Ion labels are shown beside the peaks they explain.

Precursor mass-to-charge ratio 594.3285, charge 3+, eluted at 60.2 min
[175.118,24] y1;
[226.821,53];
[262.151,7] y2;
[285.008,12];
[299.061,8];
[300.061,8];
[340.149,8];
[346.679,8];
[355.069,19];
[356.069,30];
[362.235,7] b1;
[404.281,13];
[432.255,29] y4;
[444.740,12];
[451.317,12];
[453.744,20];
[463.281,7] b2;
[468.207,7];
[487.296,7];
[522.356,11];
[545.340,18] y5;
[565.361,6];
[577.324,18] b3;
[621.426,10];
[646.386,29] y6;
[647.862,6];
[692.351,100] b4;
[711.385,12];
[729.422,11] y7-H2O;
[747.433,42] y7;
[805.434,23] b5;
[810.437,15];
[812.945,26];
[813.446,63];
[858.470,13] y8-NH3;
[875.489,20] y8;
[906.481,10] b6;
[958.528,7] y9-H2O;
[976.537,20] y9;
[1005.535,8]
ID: [TMTpro]-GTNDLTQTTLGLSR
Posterior probability: 99%
Elemental formula: C68[13C]7H130N20[15N]2O27
Calculated monoisotopic mass: 1779.9651 Da
Explained intensity: 51%
Bond coverage: 12 of 13
Species: Bdellovibrio bacteriovorus
Termini: one end was not made by the enzyme

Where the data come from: Digestion enzyme: trypsin. Instrument: Orbitrap Fusion Lumos.